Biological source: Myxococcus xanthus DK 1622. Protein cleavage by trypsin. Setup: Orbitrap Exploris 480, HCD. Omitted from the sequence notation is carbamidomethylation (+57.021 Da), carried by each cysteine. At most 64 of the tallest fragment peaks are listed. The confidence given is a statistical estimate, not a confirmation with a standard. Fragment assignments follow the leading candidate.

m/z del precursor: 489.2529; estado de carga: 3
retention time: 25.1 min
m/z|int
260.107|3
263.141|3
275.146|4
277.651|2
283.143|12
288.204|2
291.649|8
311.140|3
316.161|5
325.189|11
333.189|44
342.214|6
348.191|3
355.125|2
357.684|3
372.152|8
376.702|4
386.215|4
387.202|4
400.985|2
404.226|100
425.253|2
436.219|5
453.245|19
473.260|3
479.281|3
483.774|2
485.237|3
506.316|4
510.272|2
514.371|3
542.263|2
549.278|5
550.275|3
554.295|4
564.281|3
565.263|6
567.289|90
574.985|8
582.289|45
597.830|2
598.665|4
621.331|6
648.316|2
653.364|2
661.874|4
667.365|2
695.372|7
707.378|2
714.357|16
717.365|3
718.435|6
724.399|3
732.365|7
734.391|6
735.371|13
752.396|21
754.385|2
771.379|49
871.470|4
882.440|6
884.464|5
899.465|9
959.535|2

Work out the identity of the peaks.
333.189 = y3 +TGR; 404.226 = y4 +A; 567.289 = y5 +Y; 714.357 = y6 +F; 357.684 = y6^2; 771.379 = y7 +G; 884.464 = y8 +L; 325.189 = b3 +PIN; 453.245 = b4 +Q; 582.289 = b5 +E; 695.372 = b6 +L; 752.396 = b7 +G; 899.465 = b8 +F; 316.161 = y3-NH3; 386.215 = y4-H2O; 387.202 = y4-NH3; 549.278 = y5-H2O; 275.146 = y5-H2O^2; 436.219 = b4-NH3; 564.281 = b5-H2O; 565.263 = b5-NH3; 734.391 = b7-H2O; 735.371 = b7-NH3; 882.440 = b8-NH3; 425.253 = a4; 554.295 = a5; 724.399 = a7; 871.470 = a8; 283.143 = int(FY-CO); 311.140 = int(FY); 372.152 = int(NQE); 485.237 = int(INQE)

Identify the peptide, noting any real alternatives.
PINQELGFYATGR
Estimated probability: 99%